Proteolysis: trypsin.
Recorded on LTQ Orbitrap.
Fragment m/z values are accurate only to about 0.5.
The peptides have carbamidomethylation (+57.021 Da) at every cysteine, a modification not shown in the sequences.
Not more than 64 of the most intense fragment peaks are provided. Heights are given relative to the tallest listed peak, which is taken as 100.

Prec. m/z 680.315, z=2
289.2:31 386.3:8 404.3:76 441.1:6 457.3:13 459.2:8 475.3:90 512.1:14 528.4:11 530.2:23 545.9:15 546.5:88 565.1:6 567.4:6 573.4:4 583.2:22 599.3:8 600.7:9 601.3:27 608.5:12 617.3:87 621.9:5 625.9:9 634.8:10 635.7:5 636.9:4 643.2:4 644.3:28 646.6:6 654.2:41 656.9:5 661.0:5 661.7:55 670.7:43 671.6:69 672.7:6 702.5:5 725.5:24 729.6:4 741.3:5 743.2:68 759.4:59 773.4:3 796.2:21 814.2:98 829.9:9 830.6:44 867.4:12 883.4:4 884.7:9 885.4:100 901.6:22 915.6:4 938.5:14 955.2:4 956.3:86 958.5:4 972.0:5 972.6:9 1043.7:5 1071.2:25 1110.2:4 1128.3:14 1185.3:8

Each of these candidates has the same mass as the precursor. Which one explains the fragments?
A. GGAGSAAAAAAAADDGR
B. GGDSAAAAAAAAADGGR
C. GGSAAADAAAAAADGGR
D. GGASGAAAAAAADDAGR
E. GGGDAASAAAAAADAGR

Option B: GGDSAAAAAAAAADGGR.

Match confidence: 99%
Matched peaks: 289.2 (y3); 404.3 (y4); 475.3 (y5); 546.5 (y6); 617.3 (y7); 759.4 (y9); 830.6 (y10); 901.6 (y11); 972.6 (y12); 459.2 (b6); 530.2 (b7); 601.3 (b8); 743.2 (b10); 814.2 (b11); 885.4 (b12); 956.3 (b13); 1071.2 (b14); 1128.3 (b15); 1185.3 (b16); 386.3 (y4-18); 457.3 (y5-18); 528.4 (y6-18); 599.3 (y7-18); 741.3 (y9-18); 883.4 (y11-18); 441.1 (b6-18); 512.1 (b7-18); 583.2 (b8-18); 654.2 (b9-18); 796.2 (b11-18); 867.4 (b12-18); 938.5 (b13-18); 671.6 (p-18(2+))